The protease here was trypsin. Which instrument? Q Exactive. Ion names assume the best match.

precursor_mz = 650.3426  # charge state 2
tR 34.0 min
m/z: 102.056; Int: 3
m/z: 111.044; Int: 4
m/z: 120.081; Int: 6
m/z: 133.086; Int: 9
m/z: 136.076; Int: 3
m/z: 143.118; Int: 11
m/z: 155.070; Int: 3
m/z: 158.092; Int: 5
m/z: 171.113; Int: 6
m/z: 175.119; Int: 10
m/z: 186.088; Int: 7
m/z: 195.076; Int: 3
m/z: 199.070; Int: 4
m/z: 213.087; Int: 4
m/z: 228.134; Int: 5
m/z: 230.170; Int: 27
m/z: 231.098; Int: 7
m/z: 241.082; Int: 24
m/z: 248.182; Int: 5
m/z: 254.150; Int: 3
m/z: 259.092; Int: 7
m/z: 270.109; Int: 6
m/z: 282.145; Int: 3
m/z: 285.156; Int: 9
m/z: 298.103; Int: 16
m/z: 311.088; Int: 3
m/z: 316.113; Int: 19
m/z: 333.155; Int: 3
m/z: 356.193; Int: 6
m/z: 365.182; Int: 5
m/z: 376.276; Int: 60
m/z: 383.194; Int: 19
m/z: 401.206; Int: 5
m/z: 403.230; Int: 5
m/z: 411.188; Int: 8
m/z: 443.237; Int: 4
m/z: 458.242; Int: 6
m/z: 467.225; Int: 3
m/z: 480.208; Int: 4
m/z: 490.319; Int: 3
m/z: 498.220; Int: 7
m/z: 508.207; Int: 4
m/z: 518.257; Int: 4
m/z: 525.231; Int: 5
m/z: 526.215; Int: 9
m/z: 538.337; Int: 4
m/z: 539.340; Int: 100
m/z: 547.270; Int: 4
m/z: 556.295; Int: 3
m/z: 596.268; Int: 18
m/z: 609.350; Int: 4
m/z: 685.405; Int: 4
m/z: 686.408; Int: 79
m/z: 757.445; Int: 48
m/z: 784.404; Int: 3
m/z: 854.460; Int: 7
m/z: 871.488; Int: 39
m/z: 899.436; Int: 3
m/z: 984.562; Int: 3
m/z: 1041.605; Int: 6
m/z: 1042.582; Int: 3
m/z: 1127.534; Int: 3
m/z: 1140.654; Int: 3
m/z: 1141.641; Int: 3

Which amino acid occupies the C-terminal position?
That is lysine (K).

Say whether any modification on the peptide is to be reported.
Yes, record a TMT 6/10/11-plex tag on K9.

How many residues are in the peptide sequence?
Peptide length = 9 residues.

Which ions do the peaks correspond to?
mz,ion
539.340,y2
686.408,y3
376.276,y1
757.445,y4
871.488,y5
230.170,tag ion
241.082,b2-H2O
316.113,b3
596.268,b6-H2O
298.103,b3-H2O
143.118,int(GL-CO)
526.215,b5-NH3
285.156,int(GLN)
411.188,b4-H2O
231.098,a2
186.088,int(NA)
854.460,y5-NH3
259.092,b2
120.081,immonium F
171.113,int(GL)
356.193,int(GLNA)
228.134,int(LN)
525.231,b5-H2O
158.092,int(NA-CO)
102.056,a1
333.155,int(NAF)
136.076,immonium Y

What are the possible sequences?
EEGLNAFYK[+229.1629]
Confidence in the match: confident, 99%

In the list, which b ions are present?
b2 and b3.

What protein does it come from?
Solute carrier family 25 member 3 (Slc25a3, Q8VEM8), residues 205 to 213.